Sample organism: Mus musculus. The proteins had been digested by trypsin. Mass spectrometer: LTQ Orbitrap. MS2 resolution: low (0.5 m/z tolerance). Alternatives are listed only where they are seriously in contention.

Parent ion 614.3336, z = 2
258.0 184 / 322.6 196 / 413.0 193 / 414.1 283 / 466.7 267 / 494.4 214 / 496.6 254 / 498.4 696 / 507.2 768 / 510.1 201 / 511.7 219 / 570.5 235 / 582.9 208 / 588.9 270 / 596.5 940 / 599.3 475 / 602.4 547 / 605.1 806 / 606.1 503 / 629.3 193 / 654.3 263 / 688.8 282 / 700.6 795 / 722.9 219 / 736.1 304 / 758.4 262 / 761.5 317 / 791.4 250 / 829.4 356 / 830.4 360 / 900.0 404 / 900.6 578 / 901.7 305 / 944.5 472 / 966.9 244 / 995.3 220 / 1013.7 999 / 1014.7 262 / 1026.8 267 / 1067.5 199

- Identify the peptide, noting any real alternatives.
  TILAETEGM(+15.99)LK(+6.02)
Estimated confidence: 99%

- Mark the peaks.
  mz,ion
413.0,y3
599.3,y5
700.6,y6
829.4,y7
900.6,y8
1013.7,y9
507.2,y9^2+
629.3,b6
758.4,b7
944.5,b9-18
605.1,precursor-18^2+
901.7,y8 isotope
1014.7,y9 isotope

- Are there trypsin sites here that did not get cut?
  None.

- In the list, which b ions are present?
  b6 and b7.

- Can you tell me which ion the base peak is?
  Identity of m/z 1013.7: y9 - the last 9 residues (LAETEGMLK), charge 1+.